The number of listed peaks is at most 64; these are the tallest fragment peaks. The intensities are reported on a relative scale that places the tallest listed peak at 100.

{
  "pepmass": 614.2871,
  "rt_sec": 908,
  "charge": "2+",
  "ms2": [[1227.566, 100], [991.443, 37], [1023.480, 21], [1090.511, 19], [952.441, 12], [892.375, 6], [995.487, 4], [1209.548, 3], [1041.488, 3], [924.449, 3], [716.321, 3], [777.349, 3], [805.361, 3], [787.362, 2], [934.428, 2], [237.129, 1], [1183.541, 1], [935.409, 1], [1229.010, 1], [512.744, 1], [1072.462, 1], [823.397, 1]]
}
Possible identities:
- HVVDRDTEAW	high, 99%
Molecular formula: C53H78N16O18 | Monoisotopic mass: 1226.5680 Da | Precursor mass error: -6.8 ppm | Cleavages seen: 7 of 9 | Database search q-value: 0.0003 | Species: Homo sapiens
What each peak is: 777.349 is y(6), 823.397 is b(7), 892.375 is y(7), 924.449 is a(8), 934.428 is b(8)-18, 935.409 is b(8)-17, 952.441 is b(8), 991.443 is y(8), 995.487 is a(9), 1023.480 is b(9), 1090.511 is y(9), 1227.566 is precursor

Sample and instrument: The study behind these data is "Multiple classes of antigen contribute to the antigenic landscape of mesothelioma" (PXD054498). The sample analysed here came from Homo sapiens. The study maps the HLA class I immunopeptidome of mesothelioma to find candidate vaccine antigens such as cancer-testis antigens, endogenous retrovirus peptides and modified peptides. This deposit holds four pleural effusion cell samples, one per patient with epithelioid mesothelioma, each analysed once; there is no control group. Recorded for this sample: material: pleural effusion cells; clinical group: epithelioid malignant pleural mesothelioma; extract: HLA class I peptides (W6/32 immunoprecipitation). There was no protease digestion in this experiment. Spectra were acquired on Bruker Daltonics timsTOF series.